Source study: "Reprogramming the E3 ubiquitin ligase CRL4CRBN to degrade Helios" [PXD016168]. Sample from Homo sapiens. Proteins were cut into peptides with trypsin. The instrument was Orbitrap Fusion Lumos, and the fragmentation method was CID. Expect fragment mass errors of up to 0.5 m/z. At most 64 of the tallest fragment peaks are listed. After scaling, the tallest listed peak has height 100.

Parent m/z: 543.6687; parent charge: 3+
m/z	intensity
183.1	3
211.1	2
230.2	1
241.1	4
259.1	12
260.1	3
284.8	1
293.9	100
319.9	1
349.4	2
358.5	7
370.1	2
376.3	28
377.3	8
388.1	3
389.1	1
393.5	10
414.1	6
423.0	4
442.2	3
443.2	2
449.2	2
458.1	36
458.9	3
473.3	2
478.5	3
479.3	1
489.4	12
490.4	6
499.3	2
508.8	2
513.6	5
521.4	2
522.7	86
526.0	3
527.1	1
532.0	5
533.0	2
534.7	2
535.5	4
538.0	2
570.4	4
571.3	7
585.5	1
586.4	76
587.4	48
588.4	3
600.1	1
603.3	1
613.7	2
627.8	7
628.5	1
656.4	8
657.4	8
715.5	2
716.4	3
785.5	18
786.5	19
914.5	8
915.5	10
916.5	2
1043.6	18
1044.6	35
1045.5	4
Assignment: [TMT6plex]-IVTLEEEPIK[TMT6plex]
Chance of being right: 90%
Modified residues: a TMT 6/10/11-plex tag on the N-terminus and a TMT 6/10/11-plex tag on K10; Molecular formula: C69[13C]8H131N13[15N]2O22; Theoretical neutral mass: 1627.9802 Da; Mass error: +2.5 ppm; Backbone bonds with an ion: 7 of 9; Measured neutral mass: 1627.984 Da
Ion assignments:
183.1	3	unknown
211.1	2	unknown
230.2	1	unknown
241.1	4	unknown
259.1	12	unknown
260.1	3	unknown
284.8	1	unknown
293.9	100	y3^2+
319.9	1	unknown
349.4	2	unknown
358.5	7	unknown
370.1	2	unknown
376.3	28	y1
377.3	8	y1 13C
388.1	3	unknown
389.1	1	unknown
393.5	10	b5^2+
414.1	6	unknown
423.0	4	y5^2+
442.2	3	b2
443.2	2	unknown
449.2	2	unknown
458.1	36	b6^2+
458.9	3	unknown
473.3	2	unknown
478.5	3	unknown
479.3	1	unknown
489.4	12	y2
490.4	6	unknown
499.3	2	unknown
508.8	2	unknown
513.6	5	unknown
521.4	2	unknown
522.7	86	b7^2+
526.0	3	unknown
527.1	1	unknown
532.0	5	unknown
533.0	2	unknown
534.7	2	unknown
535.5	4	unknown
538.0	2	unknown
570.4	4	unknown
571.3	7	unknown
585.5	1	unknown
586.4	76	y3
587.4	48	unknown
588.4	3	unknown
600.1	1	unknown
603.3	1	unknown
613.7	2	unknown
627.8	7	unknown
628.5	1	unknown
656.4	8	b4
657.4	8	unknown
715.5	2	y4
716.4	3	unknown
785.5	18	b5
786.5	19	unknown
914.5	8	b6
915.5	10	unknown
916.5	2	unknown
1043.6	18	b7
1044.6	35	unknown
1045.5	4	unknown